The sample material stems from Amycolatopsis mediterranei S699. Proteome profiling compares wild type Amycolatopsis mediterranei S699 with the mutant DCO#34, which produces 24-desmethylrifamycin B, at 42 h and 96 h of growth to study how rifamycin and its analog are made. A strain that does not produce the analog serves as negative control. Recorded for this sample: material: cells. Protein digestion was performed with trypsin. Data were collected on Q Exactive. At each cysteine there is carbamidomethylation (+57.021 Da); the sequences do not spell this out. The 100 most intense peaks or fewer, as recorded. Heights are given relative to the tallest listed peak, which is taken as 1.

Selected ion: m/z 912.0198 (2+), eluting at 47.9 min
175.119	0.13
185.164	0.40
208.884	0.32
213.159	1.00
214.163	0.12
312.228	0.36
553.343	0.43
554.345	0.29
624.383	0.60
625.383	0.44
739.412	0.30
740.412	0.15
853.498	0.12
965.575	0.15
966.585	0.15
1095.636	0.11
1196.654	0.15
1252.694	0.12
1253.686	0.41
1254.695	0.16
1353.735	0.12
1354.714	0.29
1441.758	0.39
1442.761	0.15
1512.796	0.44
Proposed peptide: VLVASTGTELIDAPAPLR (confidence 99%)
Modifications: none
Elemental formula: C81H139N21O26
Calculated monoisotopic mass: 1822.0200 Da
Precursor error: +2.8 ppm
Intensity explained: 65%
Species: Amycolatopsis mediterranei
Measured neutral mass: 1822.025 Da
Matched peaks: y1 (175.119); a2 (185.164); b2 (213.159); b2 isotope (214.163); b3 (312.228); y5 (553.343); y5 isotope (554.345); y6 (624.383); y6 isotope (625.383); y7 (739.412); y7 isotope (740.412); y9 (965.575); y9 isotope (966.585); y12 (1252.694); y13 (1353.735)